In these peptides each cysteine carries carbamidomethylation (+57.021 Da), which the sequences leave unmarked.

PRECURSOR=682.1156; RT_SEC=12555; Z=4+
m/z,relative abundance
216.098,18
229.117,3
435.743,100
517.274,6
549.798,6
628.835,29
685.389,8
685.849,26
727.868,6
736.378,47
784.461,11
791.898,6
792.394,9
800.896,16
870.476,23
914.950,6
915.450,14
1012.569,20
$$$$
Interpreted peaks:
mz,ion
216.098,b2
229.117,int. LD
435.743,y7++
549.798,y9++
628.835,y11++
685.389,b6
685.849,y12++
727.868,y13-NH3++
736.378,y13++
784.461,b7
791.898,y14-H2O++
792.394,y14-NH3++
800.896,y14++
870.476,y7
914.950,y16++
1012.569,b9
Assignment: TNLDKLVIDLETNGTLDPEEAIRR, probability 0.90
Modifications: none
Elemental formula: C116H197N33O42
Theoretical neutral mass: 2724.4294 Da
Mass error: +1.4 ppm
Explained intensity: 94%
Bond coverage: 11 of 23
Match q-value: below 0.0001
Taxon: Pseudomonas putida
Precursor neutral mass: 2724.433 Da
Order not shown by the fragments: T1-N2, L3-L6, G14-T15, L16-D17, P18-R24

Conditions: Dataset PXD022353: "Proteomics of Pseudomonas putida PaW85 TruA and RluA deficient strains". The sample analysed here came from Pseudomonas putida KT2440. Peptides were produced with trypsin as the protease. Spectra from LTQ Orbitrap XL.